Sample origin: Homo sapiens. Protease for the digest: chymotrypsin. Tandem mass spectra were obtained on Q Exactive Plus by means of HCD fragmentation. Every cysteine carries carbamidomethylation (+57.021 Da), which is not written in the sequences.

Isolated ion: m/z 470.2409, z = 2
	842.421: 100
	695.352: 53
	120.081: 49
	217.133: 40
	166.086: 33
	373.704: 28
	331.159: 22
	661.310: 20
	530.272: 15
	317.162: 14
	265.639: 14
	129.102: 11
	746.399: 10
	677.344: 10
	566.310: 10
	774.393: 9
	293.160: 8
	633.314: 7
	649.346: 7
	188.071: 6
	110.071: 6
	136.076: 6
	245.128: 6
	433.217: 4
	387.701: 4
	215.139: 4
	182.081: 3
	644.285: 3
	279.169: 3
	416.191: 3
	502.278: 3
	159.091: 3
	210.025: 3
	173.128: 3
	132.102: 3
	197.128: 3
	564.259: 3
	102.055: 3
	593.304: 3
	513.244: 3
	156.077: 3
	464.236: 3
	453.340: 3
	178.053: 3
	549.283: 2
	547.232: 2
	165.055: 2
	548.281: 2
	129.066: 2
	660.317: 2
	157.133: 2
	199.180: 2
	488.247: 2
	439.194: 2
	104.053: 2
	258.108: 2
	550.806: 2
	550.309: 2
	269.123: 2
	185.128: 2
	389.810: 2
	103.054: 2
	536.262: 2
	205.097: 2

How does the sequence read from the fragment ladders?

The precursor ion at m/z 470.2409 carries charge 2+, so its neutral mass is 938.467 Da.

y series, read from the C-terminus, beginning at water plus a proton (19.018):
y1 166.086: +147.068 = F
y2 279.169: +113.083 = L/I
y4 566.310: +287.141 = a gap that fits M + R, or T + W (order open)
y5 695.352: +129.042 = E
y6 842.421: +147.069 = F
Gap between the last y ion and the whole peptide (MH+): 97.05 = P

Reading the b ions from the N-terminus, with a proton (1.007) as the start:
b2 245.128: +244.121 = a gap that fits F + P, or L/I + M (order open)
b4 530.272: +285.144 = a gap that fits E + R, or V + W (order open)
b5 661.310: +131.038 = M
b6 774.393: +113.083 = L/I
The last b ion falls 147.07 short of MH+ minus water, which corresponds to F

The complement of y 566.310 lies 156.10 from b 530.272: R

Matched to PFERMIF, 938.468 Da calc. Caveat: nothing in these steps tells L from I.

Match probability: 99%
Fragment assignments:
166.09  y1+
279.17  y2+
566.31  y4+
695.35  y5+
842.42  y6+
245.13  b2+
530.27  b4+
265.64  b4++
661.31  b5+
331.16  b5++
774.39  b6+
387.70  b6++
549.28  y4-NH3+
677.34  y5-H2O+
513.24  b4-NH3+
644.29  b5-NH3+
217.13  a2+
502.28  a4+
633.31  a5+
746.40  a6+
433.22  internal FER
564.26  internal FERM
102.06  imm. E
104.05  imm. M
120.08  imm. F